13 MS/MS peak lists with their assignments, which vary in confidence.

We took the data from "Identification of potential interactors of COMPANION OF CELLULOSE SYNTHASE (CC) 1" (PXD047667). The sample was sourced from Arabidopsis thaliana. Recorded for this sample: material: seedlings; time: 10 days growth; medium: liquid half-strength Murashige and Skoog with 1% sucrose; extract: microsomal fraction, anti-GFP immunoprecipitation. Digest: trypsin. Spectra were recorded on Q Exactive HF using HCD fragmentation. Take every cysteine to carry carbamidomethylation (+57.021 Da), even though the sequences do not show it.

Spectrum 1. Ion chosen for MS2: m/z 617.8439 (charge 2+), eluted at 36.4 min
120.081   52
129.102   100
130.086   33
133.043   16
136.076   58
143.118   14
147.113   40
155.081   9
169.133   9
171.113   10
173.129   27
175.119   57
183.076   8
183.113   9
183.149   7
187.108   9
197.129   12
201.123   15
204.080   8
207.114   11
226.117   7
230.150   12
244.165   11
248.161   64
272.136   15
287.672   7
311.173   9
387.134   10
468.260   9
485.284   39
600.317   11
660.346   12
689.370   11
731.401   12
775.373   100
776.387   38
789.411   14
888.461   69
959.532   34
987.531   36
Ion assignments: 147.113 is y1+ +K; 248.161 is y2+ +T; 660.346 is b5+; 775.373 is b6+ +D; 888.461 is b7+ +L; 987.531 is b8+ +V; 129.102 is y1-H2O+; 130.086 is y1-NH3+; 230.150 is y2-H2O+; 959.532 is a8+; 173.129 is VT-CO internal; 183.113 is VT-H2O internal; 201.123 is VT internal; 120.081 is imm(F)
Best hit: IRFQDDLVTK - fairly confident
Chemical formula: C55H91N15O17
Calculated mass: 1233.6717 Da
From protein: ATP synthase protein MI25 (ATP4, Q04613)
Protein positions: 144-153

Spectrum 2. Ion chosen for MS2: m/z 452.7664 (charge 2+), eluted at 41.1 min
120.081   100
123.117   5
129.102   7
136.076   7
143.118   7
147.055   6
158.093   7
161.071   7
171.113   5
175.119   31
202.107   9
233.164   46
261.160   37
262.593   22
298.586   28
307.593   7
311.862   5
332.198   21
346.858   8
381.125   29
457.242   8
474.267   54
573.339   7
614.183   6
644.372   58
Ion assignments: 175.119 is y1+ +R; 474.267 is y4+ +PTT; 573.339 is y5+ +V; 644.372 is y6+ +A; 261.160 is b2+ +LF; 332.198 is b3+ +A; 158.093 is y1-NH3+; 457.242 is y4-NH3+; 233.164 is a2+; 143.118 is AV-CO internal; 171.113 is AV internal; 120.081 is imm(F)
Best hit: LFAVPTTR - leaning

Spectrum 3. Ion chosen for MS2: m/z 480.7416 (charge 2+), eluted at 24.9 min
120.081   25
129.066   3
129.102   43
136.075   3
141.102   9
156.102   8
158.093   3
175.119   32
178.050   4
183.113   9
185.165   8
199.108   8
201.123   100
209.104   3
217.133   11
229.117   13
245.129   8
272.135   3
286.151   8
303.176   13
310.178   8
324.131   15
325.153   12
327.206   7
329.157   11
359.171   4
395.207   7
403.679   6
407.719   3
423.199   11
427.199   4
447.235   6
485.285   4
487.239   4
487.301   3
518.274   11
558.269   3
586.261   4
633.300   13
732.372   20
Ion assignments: 310.178 is y2+ +YK; 447.235 is y3+ +H; 518.274 is y4+ +A; 633.300 is y5+ +D; 732.372 is y6+ +V; 229.117 is b2+ +DI; 129.102 is y1-H2O+; 201.123 is a2+; 324.131 is DAH internal; 423.199 is VDAH internal; 136.075 is imm(Y)
Best hit: DIVDAHYK - fairly confident
Chemical formula: C43H65N11O14
Calculated mass: 959.4712 Da

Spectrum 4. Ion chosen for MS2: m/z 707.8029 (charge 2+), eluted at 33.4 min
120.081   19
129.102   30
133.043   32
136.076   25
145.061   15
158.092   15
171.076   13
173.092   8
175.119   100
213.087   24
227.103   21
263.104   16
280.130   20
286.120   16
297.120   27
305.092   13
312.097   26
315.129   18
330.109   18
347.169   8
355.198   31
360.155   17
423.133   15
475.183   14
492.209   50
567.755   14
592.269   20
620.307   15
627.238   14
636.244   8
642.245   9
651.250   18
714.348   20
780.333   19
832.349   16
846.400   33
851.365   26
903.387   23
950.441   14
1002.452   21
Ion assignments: 280.130 is y2+ +FN; 492.209 is y4+ +PD; 620.307 is y5+ +K; 846.400 is y7+ +PE; 145.061 is b2+ +SG; 305.092 is b3+ +C; 263.104 is y2-NH3+; 475.183 is y4-NH3+; 355.198 is PEK internal; 360.155 is PDF internal; 714.348 is PEKPDF internal; 120.081 is imm(F); 133.043 is imm(C(cam)); 136.076 is imm(Y)
Best hit: SGCTYPEKPDFN - fairly confident
Chemical formula: C61H87N15O22S
Calculated mass: 1413.5871 Da

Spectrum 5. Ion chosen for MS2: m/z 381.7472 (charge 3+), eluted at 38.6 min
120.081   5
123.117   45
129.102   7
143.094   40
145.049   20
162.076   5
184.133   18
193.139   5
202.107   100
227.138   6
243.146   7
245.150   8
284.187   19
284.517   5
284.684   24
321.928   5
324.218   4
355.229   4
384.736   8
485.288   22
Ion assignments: none made
Best hit: unassigned

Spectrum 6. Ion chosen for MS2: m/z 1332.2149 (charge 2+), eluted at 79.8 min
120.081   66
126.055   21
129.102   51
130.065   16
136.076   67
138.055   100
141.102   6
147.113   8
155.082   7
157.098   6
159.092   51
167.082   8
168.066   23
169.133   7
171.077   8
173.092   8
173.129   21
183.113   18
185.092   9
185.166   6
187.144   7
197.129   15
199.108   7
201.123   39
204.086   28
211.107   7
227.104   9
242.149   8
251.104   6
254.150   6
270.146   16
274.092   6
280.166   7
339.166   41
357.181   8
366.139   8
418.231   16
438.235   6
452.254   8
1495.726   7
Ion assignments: none made
Best hit: no peptide assigned

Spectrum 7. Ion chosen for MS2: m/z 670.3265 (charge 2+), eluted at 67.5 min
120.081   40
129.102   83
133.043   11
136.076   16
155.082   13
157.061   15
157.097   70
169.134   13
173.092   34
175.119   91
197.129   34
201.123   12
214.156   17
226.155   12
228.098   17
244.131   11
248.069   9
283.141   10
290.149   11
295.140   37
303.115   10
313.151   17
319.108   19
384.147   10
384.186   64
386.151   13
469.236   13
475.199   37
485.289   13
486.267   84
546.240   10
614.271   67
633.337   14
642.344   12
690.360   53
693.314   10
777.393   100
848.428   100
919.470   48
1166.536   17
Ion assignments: none made
Best hit: no confident match

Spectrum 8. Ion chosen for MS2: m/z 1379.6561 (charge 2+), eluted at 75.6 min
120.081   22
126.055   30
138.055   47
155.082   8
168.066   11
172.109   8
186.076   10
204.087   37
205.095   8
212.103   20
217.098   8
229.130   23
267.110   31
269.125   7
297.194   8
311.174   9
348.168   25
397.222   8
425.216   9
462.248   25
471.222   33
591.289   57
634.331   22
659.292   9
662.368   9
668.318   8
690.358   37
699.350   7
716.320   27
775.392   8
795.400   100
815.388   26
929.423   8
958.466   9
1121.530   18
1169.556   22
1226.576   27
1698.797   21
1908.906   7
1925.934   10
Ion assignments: none made
Best hit: unidentified

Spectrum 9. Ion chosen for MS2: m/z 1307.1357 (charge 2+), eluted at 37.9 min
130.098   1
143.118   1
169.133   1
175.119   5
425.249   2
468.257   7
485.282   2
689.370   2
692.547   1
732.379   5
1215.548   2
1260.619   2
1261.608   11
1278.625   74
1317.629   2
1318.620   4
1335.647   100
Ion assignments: none made
Best hit: none found

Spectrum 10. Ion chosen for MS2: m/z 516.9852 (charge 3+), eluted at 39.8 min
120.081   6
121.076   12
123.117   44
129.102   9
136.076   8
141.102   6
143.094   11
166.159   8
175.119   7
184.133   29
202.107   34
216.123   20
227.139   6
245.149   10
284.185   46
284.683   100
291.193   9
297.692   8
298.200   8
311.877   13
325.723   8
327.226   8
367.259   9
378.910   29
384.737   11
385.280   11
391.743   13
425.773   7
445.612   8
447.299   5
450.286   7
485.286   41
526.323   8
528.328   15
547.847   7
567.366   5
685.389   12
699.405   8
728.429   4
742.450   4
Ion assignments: none made
Best hit: unassigned

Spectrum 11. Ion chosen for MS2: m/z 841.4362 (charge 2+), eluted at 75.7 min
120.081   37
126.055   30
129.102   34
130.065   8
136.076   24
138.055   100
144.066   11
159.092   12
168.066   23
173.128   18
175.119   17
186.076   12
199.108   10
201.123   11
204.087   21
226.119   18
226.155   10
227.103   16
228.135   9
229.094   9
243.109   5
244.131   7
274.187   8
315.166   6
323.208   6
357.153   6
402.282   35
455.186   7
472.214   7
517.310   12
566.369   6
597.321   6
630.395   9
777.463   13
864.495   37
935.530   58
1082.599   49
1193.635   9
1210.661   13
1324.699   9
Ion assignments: 1324.699 is y11+; 129.102 is y1-H2O+; 244.131 is y2-NH3+; 226.119 is b3-NH3+; 120.081 is imm(F); 136.076 is imm(Y); 159.092 is imm(W)
Best hit: KGGDAIYIGWVFNNK - tentative

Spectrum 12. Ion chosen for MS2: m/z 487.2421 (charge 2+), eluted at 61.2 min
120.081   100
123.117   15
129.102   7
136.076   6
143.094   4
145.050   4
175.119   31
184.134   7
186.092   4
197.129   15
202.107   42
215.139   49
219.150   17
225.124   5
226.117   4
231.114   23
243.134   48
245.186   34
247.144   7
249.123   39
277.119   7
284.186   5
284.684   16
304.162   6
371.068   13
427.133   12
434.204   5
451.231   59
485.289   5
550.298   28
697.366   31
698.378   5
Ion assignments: 175.119 is y1+ +R; 304.162 is y2+ +E; 451.231 is y3+ +F; 550.298 is y4+ +V; 697.366 is y5+ +F; 277.119 is b2+ +EF; 434.204 is y3-NH3+; 249.123 is a2+; 219.150 is FV-CO internal; 247.144 is FV internal; 120.081 is imm(F)
Best hit: EFFVFER - fairly confident
Chemical formula: C48H64N10O12
Calculated mass: 972.4705 Da

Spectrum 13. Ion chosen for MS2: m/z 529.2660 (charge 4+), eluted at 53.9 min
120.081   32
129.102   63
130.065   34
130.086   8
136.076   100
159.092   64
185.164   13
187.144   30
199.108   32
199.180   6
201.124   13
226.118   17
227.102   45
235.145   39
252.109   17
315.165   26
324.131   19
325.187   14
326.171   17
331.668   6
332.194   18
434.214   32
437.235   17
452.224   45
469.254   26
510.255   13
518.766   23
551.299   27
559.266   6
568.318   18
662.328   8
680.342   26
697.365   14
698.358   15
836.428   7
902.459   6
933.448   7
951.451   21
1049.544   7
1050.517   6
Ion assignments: none made
Best hit: no confident match